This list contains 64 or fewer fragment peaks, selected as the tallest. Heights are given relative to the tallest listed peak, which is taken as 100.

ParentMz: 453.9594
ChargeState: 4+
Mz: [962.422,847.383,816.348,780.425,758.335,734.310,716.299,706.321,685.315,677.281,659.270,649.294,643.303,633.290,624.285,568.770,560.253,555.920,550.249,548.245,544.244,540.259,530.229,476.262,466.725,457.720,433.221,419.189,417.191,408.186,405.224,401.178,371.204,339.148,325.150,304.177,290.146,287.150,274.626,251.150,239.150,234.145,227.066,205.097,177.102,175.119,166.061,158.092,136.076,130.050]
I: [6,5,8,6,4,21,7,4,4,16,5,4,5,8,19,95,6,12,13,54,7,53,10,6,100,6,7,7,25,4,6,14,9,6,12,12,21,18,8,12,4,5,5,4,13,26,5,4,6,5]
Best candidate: FREDEGFVREEEDR
P(correct): 99%
Formula: C76H113N23O29
Calculated monoisotopic mass: 1811.8075 Da
Precursor mass error: +0.6 ppm
Matched intensity: 61%
Protein's organism: Mus musculus
Neutral mass: 1811.808 Da
Residues the ladder does not order: R9-E11
Identified fragments:
  466.725 y7++
  548.245 b4+
  540.259 y8++
  175.119 y1+
  417.191 y6++
  290.146 y2+
  734.310 b6+
  287.150 b2-NH3+
  401.178 y3-H2O+
  177.102 int GF-CO
  304.177 b2+
  555.920 y13+++
  274.626 b4++
  816.348 y6-NH3+
  419.189 y3+
  433.221 b3+
  716.299 b6-H2O+
  339.148 b5++
  405.224 a3+
  457.720 y7-H2O++
  560.253 y9-NH3++
  158.092 y1-NH3+
  205.097 int GF
  408.186 y6-H2O++

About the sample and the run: The sample analysed here came from Mus musculus. The sample: material: brain. The digest was prepared with trypsin. Tandem mass spectra were obtained on Q Exactive.